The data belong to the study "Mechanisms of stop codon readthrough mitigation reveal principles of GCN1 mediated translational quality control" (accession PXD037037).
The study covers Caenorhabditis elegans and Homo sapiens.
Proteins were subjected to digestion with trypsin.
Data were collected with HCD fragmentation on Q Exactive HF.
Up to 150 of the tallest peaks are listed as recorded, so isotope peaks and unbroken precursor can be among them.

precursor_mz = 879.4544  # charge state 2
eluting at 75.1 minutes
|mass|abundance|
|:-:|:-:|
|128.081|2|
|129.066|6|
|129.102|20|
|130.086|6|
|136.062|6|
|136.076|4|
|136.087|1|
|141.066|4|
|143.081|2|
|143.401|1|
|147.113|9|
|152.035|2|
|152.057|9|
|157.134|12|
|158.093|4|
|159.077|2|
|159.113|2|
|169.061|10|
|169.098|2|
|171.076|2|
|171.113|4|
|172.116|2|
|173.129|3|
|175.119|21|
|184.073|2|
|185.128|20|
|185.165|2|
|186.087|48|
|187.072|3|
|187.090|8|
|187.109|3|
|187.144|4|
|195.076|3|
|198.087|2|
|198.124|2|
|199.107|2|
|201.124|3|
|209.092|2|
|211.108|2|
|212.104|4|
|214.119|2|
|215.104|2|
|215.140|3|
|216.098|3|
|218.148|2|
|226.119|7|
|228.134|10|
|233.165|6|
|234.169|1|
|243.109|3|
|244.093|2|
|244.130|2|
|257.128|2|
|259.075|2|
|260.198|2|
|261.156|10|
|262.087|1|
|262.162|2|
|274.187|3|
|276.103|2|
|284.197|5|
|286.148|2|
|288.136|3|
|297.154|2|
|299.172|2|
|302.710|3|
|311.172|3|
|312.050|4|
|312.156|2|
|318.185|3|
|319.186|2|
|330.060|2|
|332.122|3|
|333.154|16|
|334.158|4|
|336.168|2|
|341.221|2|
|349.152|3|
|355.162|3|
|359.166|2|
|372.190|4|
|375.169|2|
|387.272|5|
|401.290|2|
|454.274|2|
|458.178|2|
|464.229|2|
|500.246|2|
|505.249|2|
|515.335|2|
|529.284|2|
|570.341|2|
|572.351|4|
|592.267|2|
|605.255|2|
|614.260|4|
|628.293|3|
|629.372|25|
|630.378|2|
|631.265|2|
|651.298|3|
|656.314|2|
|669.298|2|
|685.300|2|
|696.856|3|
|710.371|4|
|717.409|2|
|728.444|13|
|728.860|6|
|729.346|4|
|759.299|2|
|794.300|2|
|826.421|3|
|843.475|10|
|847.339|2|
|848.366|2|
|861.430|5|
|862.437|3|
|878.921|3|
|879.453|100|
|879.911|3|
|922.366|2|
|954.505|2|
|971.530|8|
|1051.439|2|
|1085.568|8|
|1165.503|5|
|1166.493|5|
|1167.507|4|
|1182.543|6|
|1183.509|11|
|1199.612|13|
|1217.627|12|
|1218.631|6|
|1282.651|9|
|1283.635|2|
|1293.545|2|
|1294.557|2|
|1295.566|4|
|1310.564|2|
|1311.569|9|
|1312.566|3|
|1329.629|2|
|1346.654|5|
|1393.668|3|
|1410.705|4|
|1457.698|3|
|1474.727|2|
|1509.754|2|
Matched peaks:
879.45 precursor(2+)
629.37 y6
175.12 y1
185.13 b2
1199.61 y11
728.44 y7
157.13 a2
843.48 y8
1282.65 y12-64
971.53 y9
1085.57 y10
728.86 y13-18(2+)
1346.65 y12
284.20 b3
387.27 y3
729.35 y13-17(2+)
158.09 y1-17
572.35 y5
1410.71 y13-64
243.11 int(GGQ)
274.19 y2
1457.70 y13-17
1474.73 y13
954.51 y9-17
515.34 y4
375.17 int(VQM(ox))
1329.63 y12-17
299.17 int(GQL)
341.22 int(IVQ)
656.31 b6-17
630.38 y6+i
214.12 int(VGG)
Ranked matches:
1. AIVQM(ox)NNQDVGGQLVR 99%
Mods: oxidation on M5
Chemical formula: C72H124N24O25S
Intensity explained: 39%
Bonds covered: 14 of 15
Protein match: Cytotoxic granule-associated RNA binding protein tiar-1 (tiar-1, Q95QV8)
Organism: Caenorhabditis elegans
Order not fixed by the main ion series: A1-I2